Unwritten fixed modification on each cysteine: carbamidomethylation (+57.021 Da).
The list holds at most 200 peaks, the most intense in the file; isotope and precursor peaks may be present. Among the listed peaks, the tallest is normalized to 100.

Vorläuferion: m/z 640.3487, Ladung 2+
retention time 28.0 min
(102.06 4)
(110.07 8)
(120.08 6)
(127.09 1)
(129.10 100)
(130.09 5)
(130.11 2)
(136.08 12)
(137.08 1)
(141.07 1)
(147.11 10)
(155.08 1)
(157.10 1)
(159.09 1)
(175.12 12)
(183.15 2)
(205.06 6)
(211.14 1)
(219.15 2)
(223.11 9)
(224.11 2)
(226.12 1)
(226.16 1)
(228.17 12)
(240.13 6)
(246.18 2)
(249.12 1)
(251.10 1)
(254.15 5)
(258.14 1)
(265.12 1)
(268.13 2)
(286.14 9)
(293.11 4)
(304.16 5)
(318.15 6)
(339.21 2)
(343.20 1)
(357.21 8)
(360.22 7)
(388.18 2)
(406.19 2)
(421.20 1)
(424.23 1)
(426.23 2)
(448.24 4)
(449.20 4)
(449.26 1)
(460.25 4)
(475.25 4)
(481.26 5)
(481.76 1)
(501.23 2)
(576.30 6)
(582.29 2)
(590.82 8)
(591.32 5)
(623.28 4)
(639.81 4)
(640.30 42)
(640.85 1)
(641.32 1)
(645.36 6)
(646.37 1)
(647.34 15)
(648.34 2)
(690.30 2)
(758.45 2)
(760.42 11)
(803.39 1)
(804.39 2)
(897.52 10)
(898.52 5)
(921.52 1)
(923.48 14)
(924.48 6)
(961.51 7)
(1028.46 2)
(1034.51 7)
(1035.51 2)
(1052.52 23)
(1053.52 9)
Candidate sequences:
- VKEYLATDNVK (confidence 99%)
PTMs: none
Calculated monoisotopic mass: 1278.6820 Da
Matched intensity: 56%
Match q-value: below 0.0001
Protein: glutathione transferase (DPMN_000426, A0A9D4MI44)
Location: 168-178
Species: Dreissena polymorpha
Neutral mass: 1278.683 Da
Order not shown by the fragments: none
Peak identities: 147.11 (y1), 246.18 (y2), 360.22 (y3), 475.25 (y4), 576.30 (y5), 647.34 (y6), 760.42 (y7), 923.48 (y8), 1052.52 (y9), 590.82 (y10^2+), 228.17 (b2), 357.21 (b3), 1034.51 (b9), 129.10 (y1-18), 130.09 (y1-17), 343.20 (y3-17), 211.14 (b2-17), 339.21 (b3-18), 388.18 (int EYL-18), 406.19 (int EYL), 102.06 (imm(E)), 136.08 (imm(Y)), 130.11 (y1-18 M+1), 137.08 (imm(Y) M+1), 591.32 (y10^2+ M+1), 648.34 (y6 M+1), 924.48 (y8 M+1), 1053.52 (y9 M+1)

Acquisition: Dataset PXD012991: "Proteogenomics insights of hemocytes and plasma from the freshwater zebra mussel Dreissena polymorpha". Source organism: Dreissena polymorpha. The sample was digested using trypsin. The measurements were made on Q Exactive.